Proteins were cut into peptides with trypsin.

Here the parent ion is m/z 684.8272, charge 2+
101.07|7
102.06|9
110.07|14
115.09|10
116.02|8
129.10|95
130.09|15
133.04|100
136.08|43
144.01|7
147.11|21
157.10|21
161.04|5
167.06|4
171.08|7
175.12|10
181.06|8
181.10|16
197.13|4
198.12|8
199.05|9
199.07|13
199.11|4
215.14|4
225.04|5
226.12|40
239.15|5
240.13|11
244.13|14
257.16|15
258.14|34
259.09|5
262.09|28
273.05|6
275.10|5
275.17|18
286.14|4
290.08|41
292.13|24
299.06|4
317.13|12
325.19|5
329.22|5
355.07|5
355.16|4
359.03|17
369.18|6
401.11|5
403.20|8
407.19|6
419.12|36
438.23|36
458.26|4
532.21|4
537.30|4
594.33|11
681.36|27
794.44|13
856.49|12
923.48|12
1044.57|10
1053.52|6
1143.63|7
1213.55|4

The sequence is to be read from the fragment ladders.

The precursor is at m/z 684.8272, its charge is 2+, and its neutral mass is 1367.640 Da.

With water plus a proton (19.018) as the starting point, the y ladder from the C-terminus reads:
y1 147.11: +128.09 = K
y2 275.17: +128.06 = Q
y3 438.23: +163.06 = Y
y4 537.30: +99.07 = V
y5 594.33: +57.03 = G
y6 681.36: +87.03 = S
y7 794.44: +113.08 = L/I
y8 923.48: +129.04 = E
Gap from the last y ion to MH+: 445.17 = an open gap

In the b series, reading runs from the N-terminus and begins at a proton (1.007):
b(n) 157.10: +156.09 = a mass that would fit R, or G + V
b(n) 317.13: +160.03 = C(+57.02)

Given the precursor mass, the b ion at 317.13 and the y ion at 923.48 break bonds that are 129.04 apart: E

Sequence with mass gaps: [156.09]C(cam)EELSGVYQK. Leu and Ile weigh the same, so both are written L.

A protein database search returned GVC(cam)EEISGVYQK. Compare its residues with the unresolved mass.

156.09: GV, 156.090 by calculation
The whole peptide comes to 1367.639 Da, against 1367.640 measured.

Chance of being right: 99%
Peak identities:
101.07 immonium Q
102.06 immonium E
129.10 a2
130.09 y1-NH3
133.04 immonium C(cam)
136.08 immonium Y
147.11 y1
157.10 b2
226.12 int. SGV-H2O
244.13 int. SGV
257.16 y2-H2O
258.14 y2-NH3
275.17 y2
317.13 b3
401.11 int. C(cam)EE-H2O
407.19 int. SGVY
419.12 int. C(cam)EE
438.23 y3
532.21 int. C(cam)EEI
537.30 y4
594.33 y5
681.36 y6
794.44 y7
923.48 y8